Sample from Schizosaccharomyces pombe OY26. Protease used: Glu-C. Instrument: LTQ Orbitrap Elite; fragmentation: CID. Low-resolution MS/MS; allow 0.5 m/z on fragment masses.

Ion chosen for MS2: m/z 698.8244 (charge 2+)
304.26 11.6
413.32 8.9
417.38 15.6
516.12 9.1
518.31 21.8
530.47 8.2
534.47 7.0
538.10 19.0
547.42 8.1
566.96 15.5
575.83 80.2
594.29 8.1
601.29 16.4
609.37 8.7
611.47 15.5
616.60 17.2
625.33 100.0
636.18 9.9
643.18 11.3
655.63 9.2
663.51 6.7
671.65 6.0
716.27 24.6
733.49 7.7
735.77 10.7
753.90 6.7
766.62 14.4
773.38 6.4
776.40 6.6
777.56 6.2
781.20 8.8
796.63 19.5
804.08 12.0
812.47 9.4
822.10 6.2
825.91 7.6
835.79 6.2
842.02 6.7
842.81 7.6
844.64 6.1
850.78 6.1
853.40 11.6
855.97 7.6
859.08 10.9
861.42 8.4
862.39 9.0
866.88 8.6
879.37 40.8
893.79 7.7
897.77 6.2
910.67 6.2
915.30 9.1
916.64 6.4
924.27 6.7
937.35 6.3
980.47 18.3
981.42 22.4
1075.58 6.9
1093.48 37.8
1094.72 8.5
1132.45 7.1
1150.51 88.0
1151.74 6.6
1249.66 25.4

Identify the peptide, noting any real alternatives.
[+42.0106]-MNKANDYTLGVE
P(correct): 99%

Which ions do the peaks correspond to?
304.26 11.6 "y3"
413.32 8.9 "?"
417.38 15.6 "y4"
516.12 9.1 "?"
518.31 21.8 "y5"
530.47 8.2 "?"
534.47 7.0 "?"
538.10 19.0 "?"
547.42 8.1 "b9^2+"
566.96 15.5 "?"
575.83 80.2 "b10^2+"
594.29 8.1 "?"
601.29 16.4 "b5"
609.37 8.7 "?"
611.47 15.5 "?"
616.60 17.2 "?"
625.33 100.0 "b11^2+"
636.18 9.9 "?"
643.18 11.3 "?"
655.63 9.2 "?"
663.51 6.7 "?"
671.65 6.0 "?"
716.27 24.6 "b6"
733.49 7.7 "?"
735.77 10.7 "?"
753.90 6.7 "?"
766.62 14.4 "?"
773.38 6.4 "?"
776.40 6.6 "?"
777.56 6.2 "?"
781.20 8.8 "?"
796.63 19.5 "?"
804.08 12.0 "?"
812.47 9.4 "?"
822.10 6.2 "?"
825.91 7.6 "?"
835.79 6.2 "?"
842.02 6.7 "?"
842.81 7.6 "?"
844.64 6.1 "?"
850.78 6.1 "?"
853.40 11.6 "?"
855.97 7.6 "?"
859.08 10.9 "?"
861.42 8.4 "b7-18"
862.39 9.0 "b7-17"
866.88 8.6 "?"
879.37 40.8 "b7"
893.79 7.7 "?"
897.77 6.2 "?"
910.67 6.2 "?"
915.30 9.1 "?"
916.64 6.4 "?"
924.27 6.7 "?"
937.35 6.3 "?"
980.47 18.3 "b8"
981.42 22.4 "y9"
1075.58 6.9 "b9-18"
1093.48 37.8 "b9"
1094.72 8.5 "?"
1132.45 7.1 "b10-18"
1150.51 88.0 "b10"
1151.74 6.6 "?"
1249.66 25.4 "b11"

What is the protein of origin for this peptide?
Syntaxin-like protein psy1 (psy1, Q9USH7), residues 1 to 12.

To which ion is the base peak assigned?
The peak at m/z 625.33 is assigned to b11^2+, which represents the first 11 residues (MNKANDYTLGV), charge 2+.